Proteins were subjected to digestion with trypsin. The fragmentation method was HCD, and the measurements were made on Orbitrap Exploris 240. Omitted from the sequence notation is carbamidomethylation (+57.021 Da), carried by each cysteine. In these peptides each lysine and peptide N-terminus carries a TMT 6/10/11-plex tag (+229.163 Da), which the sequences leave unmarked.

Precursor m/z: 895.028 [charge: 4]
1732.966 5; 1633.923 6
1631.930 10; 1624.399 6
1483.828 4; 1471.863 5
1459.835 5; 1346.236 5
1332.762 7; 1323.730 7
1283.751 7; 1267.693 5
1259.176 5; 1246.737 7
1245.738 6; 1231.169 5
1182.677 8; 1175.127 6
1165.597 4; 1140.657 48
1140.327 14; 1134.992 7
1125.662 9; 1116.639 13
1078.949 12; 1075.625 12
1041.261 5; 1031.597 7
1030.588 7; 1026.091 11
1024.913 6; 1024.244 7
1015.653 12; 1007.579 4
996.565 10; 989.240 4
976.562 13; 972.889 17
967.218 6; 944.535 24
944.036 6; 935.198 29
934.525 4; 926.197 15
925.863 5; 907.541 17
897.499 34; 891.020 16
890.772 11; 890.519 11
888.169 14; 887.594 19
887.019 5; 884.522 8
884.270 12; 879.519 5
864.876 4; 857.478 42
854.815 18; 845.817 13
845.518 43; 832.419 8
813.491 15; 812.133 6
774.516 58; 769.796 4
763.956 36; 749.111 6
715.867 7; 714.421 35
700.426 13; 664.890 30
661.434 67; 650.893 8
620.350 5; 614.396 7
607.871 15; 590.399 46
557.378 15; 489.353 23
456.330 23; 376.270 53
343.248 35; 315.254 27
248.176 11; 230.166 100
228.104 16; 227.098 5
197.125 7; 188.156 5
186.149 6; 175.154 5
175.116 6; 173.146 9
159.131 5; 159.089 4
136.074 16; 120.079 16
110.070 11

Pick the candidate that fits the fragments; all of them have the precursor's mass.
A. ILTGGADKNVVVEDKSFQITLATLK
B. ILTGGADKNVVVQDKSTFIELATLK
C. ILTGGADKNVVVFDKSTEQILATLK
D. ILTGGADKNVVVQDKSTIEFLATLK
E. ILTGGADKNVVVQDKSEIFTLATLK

Best fit: C
Looking at matched b and y ions, we get 25 for A, 25 for B, 32 for C, 25 for D and 25 for E.

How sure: 0.99
Explained peaks: whole tag (230.166), y4 (661.434), y5 (774.516), y1 (376.270), y3 (590.399), y11^2 (845.518), b7 (857.478), b11^2 (763.956), b1 (343.248), b10^2 (714.421), b19^3 (897.499), b9^2 (664.890), b20^3 (935.198), a1 (315.254), b14^2 (944.535), b2 (456.330), y2 (489.353), y6 (887.594), b18^3 (854.815), y18^3 (907.541), b21^3 (972.889), F immonium (120.079), precursor-17^4+i (891.020), b8^2 (607.871), b3 (557.378), b12^2 (813.491), y13^2 (976.562), y16-17^2 (1116.639), y24^3 (1078.949), y7 (1015.653), y15^2 (1075.625), precursor-17^4 (890.772), y14^2 (1026.091), precursor-18^4 (890.519), b22^3 (996.565), b4 (614.396), y10 (1332.762), y9+i (1246.737), y9 (1245.738), b15^3 (749.111), y23^3 (1041.261), internal FDK (620.350), b13^2 (887.019), y22^3 (1007.579)